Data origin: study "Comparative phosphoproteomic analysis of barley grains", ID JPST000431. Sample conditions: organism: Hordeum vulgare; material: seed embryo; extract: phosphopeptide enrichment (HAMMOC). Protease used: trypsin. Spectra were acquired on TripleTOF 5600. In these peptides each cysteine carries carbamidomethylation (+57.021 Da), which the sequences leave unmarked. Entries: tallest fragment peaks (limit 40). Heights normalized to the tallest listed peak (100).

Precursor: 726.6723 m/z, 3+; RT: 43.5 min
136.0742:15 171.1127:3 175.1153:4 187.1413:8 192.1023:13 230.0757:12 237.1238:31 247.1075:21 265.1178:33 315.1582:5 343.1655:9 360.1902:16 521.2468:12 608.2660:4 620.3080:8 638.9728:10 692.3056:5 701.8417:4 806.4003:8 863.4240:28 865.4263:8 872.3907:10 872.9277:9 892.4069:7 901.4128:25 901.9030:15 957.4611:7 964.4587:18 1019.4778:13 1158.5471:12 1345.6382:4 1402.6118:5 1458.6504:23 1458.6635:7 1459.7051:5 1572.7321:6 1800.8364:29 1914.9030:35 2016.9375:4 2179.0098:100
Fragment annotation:
m/z 521.2468: y4+
m/z 620.3080: y5+
m/z 806.4003: y6+
m/z 863.4240: y7+
m/z 964.4587: y8+
m/z 1158.5471: y10+
m/z 1458.6504: y14+
m/z 872.3907: y17++
m/z 1800.8364: y18+
m/z 957.4611: y19++
m/z 265.1178: b2+
m/z 692.3056: y13-H2O++
m/z 892.4069: y18-NH3++
m/z 247.1075: b2-H2O+
m/z 360.1902: b3-H2O+
m/z 237.1238: a2+
m/z 171.1127: internal-IG
m/z 230.0757: internal-GGD
m/z 136.0742: immonium Y
Putative peptide: YTIGGDLGGGEGHTGWVSCVR - near certain
Modifications: only the fixed ones; Elemental formula: C93H140N28O31S; Calculated mass: 2176.9960 Da; Neutral mass: 2176.995 Da; Order not fixed by the main ion series: Y1-T2, G5-L7, G8-E11, G12-H13, S18-R21